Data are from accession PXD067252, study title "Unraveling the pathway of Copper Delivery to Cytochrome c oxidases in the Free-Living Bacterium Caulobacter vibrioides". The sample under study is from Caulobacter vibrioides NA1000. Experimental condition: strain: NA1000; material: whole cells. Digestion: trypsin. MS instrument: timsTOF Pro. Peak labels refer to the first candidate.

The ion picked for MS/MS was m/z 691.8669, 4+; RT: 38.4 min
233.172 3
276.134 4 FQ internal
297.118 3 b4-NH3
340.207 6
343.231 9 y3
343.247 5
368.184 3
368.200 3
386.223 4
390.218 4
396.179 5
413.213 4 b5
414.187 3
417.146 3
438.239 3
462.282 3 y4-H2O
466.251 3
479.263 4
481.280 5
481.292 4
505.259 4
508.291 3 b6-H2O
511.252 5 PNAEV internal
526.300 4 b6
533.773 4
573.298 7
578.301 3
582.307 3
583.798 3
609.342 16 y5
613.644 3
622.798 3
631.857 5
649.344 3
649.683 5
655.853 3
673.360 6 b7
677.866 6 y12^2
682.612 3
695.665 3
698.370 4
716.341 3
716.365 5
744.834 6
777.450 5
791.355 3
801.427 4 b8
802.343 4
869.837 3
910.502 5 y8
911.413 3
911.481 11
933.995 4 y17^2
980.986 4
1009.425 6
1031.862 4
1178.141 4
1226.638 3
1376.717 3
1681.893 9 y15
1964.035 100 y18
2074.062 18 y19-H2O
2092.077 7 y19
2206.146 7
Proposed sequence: AGGQVLFQPNAEVVHLGHTSLEHPVK
Certainty: fairly high
Modified residues: none
Monoisotopic mass: 2763.4456 Da
Error: -2.6 ppm
Intensity explained: 53%
Bonds covered: 10 of 25
Protein: Rhamnosyl transferase (CCNA_00497, A0A0H3C6Z5)
Protein's organism: Caulobacter vibrioides
Order not fixed by the main ion series: A1-V5, N10-A11, E12-V14, H15-H18, T19-L21, E22-H23, P24-K26